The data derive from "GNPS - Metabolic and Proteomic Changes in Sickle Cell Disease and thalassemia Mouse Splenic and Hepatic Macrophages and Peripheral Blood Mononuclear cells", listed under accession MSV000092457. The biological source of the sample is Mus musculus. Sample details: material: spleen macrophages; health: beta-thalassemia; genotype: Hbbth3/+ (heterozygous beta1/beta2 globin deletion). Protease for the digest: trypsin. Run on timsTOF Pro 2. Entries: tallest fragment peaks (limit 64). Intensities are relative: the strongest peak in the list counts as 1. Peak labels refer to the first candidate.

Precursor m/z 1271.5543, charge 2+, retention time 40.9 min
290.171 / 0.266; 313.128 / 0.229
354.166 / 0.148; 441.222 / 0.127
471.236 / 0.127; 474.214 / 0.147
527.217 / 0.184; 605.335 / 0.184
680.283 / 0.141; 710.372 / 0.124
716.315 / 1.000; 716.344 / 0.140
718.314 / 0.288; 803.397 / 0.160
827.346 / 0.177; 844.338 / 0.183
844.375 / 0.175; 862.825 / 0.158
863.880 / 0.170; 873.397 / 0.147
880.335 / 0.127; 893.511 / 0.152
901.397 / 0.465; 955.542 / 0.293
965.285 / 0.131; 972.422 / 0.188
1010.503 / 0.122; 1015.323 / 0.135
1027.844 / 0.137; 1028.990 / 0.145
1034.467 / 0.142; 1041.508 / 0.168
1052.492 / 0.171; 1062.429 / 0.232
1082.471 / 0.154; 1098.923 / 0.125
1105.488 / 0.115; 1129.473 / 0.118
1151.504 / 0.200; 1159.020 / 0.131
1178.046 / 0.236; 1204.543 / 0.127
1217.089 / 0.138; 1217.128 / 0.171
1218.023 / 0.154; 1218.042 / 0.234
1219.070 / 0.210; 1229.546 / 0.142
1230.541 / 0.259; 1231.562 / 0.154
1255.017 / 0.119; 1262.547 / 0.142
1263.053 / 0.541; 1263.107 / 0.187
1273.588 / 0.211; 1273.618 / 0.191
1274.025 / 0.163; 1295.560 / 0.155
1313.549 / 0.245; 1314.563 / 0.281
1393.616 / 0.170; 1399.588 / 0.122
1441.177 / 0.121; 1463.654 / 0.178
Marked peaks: 716.315 [y_7]; 844.375 [y_8 +Q]; 901.397 [y_9 +G]; 972.422 [y_10 +A]; 1229.546 [y_12 +WA]; 1463.654 [y_14 +AY]; 1313.549 [b_11]; 827.346 [y_8-NH3]; 527.217 [b_5-H2O]; 1062.429 [b_9-NH3]; 1295.560 [b_11-H2O]; 1262.547 [precursor-H2O^2]; 1263.053 [precursor-NH3^2]; 1314.563 [b_11 M+1]
Leading candidate: WVDGSSWNFAYWAAGQPC(+57.02)P(+15.99)GGGR [0.35]; else anything else [0.65]
Precursor neutral mass: 2541.094 Da